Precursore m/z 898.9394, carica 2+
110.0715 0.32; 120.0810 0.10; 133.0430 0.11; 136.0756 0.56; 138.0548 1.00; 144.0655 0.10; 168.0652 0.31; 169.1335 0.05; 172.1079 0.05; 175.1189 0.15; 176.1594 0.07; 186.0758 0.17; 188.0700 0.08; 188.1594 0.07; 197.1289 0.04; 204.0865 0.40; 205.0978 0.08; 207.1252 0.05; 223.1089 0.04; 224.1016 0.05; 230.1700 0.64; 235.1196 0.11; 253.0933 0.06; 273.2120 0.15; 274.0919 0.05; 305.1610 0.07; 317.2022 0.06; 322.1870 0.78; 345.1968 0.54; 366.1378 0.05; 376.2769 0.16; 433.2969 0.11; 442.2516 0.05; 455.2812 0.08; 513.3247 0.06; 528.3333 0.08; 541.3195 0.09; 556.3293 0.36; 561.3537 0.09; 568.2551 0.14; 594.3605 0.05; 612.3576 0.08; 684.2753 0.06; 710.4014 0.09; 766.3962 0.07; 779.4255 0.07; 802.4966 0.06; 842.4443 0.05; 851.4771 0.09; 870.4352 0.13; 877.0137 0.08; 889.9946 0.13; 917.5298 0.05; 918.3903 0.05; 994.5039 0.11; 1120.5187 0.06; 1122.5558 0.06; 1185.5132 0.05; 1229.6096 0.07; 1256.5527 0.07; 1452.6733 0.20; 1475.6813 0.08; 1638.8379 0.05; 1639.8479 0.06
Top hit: (tmt)-DPVASTSNLDMDFR
How sure: 0.99
Molecular formula: C73[13C]4H122N19[15N]O27S
Precursor mass error: +1.6 ppm
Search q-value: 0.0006
From protein: Phospholipid transfer protein (PLTP, A0A8C0Q570)
Location: 222-235
Protein's organism: Canis lupus
Neutral mass: 1795.864 Da
Assigned peaks:
110.0715 0.32 = ?; 120.0810 0.10 = Imm-F; 133.0430 0.11 = ?; 136.0756 0.56 = ?; 138.0548 1.00 = ?; 144.0655 0.10 = ?; 168.0652 0.31 = ?; 169.1335 0.05 = ?; 172.1079 0.05 = ?; 175.1189 0.15 = y1; 176.1594 0.07 = ?; 186.0758 0.17 = ?; 188.0700 0.08 = ?; 188.1594 0.07 = ?; 197.1289 0.04 = ?; 204.0865 0.40 = ?; 205.0978 0.08 = ?; 207.1252 0.05 = ?; 223.1089 0.04 = ?; 224.1016 0.05 = ?; 230.1700 0.64 = cleaved tag; 235.1196 0.11 = ?; 253.0933 0.06 = ?; 273.2120 0.15 = ?; 274.0919 0.05 = ?; 305.1610 0.07 = y2-NH3; 317.2022 0.06 = a1; 322.1870 0.78 = y2; 345.1968 0.54 = b1; 366.1378 0.05 = ?; 376.2769 0.16 = ?; 433.2969 0.11 = ?; 442.2516 0.05 = b2; 455.2812 0.08 = ?; 513.3247 0.06 = a3; 528.3333 0.08 = ?; 541.3195 0.09 = b3; 556.3293 0.36 = ?; 561.3537 0.09 = ?; 568.2551 0.14 = y4; 594.3605 0.05 = ?; 612.3576 0.08 = b4; 684.2753 0.06 = ?; 710.4014 0.09 = ?; 766.3962 0.07 = ?; 779.4255 0.07 = ?; 802.4966 0.06 = ?; 842.4443 0.05 = ?; 851.4771 0.09 = ?; 870.4352 0.13 = ?; 877.0137 0.08 = ?; 889.9946 0.13 = ?; 917.5298 0.05 = ?; 918.3903 0.05 = ?; 994.5039 0.11 = ?; 1120.5187 0.06 = ?; 1122.5558 0.06 = ?; 1185.5132 0.05 = y10; 1229.6096 0.07 = b10; 1256.5527 0.07 = y11; 1452.6733 0.20 = y13; 1475.6813 0.08 = b12; 1638.8379 0.05 = ?; 1639.8479 0.06 = ?

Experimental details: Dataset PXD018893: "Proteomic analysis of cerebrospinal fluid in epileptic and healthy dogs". This sample is of Canis lupus familiaris origin. Sample conditions: material: cerebrospinal fluid. Peptides were produced with trypsin as the protease. Mass spectrometer used: Q Exactive Plus.